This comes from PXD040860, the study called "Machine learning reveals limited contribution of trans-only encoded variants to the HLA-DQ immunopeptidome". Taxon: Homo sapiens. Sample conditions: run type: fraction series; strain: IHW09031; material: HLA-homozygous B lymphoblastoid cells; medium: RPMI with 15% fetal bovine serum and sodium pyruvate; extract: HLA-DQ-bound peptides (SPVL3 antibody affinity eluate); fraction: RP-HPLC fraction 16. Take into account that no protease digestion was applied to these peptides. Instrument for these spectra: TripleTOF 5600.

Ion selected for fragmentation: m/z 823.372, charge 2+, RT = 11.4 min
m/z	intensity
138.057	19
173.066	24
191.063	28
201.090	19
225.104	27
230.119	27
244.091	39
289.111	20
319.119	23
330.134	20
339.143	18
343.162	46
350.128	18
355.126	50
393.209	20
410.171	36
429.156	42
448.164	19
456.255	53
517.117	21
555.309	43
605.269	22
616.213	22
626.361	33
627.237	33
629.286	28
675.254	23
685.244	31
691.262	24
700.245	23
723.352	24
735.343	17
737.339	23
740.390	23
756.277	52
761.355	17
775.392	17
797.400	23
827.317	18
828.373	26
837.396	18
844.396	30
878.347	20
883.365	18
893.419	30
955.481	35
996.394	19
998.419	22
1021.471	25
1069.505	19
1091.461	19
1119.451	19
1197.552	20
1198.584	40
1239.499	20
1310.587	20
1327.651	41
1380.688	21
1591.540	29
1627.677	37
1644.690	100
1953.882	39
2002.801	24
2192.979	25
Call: LVQDVANNTNEEAGDG
ID confidence: 99%
Other contenders: none close
Modifications: none | Elemental formula: C65H104N20O30 | Cleavages seen: 9 of 15 | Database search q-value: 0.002 | Protein: 60 kDa heat shock protein, mitochondrial (HSPD1, P10809) | Protein positions: 97-112 | Species: Homo sapiens | Precursor neutral mass: 1644.729 Da
Annotated peaks: y2 = 191.063 | y4 = 319.119 | y5 = 448.164 | y7 = 691.262 | y11 = 1091.461 | b4 = 456.255 | b5 = 555.309 | b6 = 626.361 | b7 = 740.390 | b9 = 955.481 | b10 = 1069.505 | b11 = 1198.584 | b12 = 1327.651 | b7-NH3 = 723.352 | b8-NH3 = 837.396 | b12-NH3 = 1310.587 | b13-H2O = 1380.688 | int. AGD = 244.091 | int. NNT = 330.134 | int. VQD = 343.162